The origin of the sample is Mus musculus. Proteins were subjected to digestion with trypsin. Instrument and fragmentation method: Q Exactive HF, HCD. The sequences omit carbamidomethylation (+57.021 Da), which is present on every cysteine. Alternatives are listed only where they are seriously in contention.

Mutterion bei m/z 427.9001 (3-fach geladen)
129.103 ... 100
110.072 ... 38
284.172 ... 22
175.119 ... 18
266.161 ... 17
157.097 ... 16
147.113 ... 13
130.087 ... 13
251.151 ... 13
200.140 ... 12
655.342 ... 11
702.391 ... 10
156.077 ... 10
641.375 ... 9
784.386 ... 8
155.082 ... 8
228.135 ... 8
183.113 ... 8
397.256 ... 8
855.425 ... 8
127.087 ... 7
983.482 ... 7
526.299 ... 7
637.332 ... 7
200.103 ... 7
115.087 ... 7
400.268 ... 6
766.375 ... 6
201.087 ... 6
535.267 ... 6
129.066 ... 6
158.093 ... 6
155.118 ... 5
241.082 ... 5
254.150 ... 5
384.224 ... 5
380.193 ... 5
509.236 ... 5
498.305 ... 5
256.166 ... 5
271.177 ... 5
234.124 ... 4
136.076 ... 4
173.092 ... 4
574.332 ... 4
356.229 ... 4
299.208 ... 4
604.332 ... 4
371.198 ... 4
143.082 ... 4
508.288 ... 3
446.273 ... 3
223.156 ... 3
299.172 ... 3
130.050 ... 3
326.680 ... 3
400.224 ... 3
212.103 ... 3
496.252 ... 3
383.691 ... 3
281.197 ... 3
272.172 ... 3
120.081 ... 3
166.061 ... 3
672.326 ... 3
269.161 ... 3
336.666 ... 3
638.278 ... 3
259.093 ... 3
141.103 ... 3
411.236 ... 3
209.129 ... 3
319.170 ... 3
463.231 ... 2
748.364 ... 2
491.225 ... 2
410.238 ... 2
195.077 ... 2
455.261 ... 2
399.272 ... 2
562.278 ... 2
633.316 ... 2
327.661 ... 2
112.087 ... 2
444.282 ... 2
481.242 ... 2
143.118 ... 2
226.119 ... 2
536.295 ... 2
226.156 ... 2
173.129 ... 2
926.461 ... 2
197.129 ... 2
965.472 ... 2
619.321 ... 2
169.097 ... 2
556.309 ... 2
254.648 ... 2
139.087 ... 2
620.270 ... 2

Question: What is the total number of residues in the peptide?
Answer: Residue count: 12.

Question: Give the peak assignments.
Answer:
- 110.072: immonium H
- 129.103: y1-H2O
- 130.087: y1-NH3
- 141.103: b3-H2O++
- 147.113: y1
- 183.113: b2-NH3
- 200.103: internal GAA
- 200.140: b2
- 228.135: internal VGA
- 254.648: y4-H2O++
- 266.161: y2-H2O
- 281.197: b3-H2O
- 284.172: y2
- 299.172: internal VGAA
- 299.208: b3
- 319.170: y5-H2O++
- 356.229: b4
- 380.193: internal ELH
- 383.691: y6-H2O++
- 397.256: y3
- 410.238: b5-NH3
- 498.305: b6
- 508.288: y4-H2O
- 509.236: internal EELH
- 526.299: y4
- 637.332: y5-H2O
- 655.342: y5
- 766.375: y6-H2O
- 784.386: y6
- 855.425: y7
- 926.461: y8
- 965.472: y9-H2O
- 983.482: y9

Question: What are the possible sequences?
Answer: AKVGAAEEELHK
Match probability: 99%

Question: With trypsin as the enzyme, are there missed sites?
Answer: 1 found, after K2.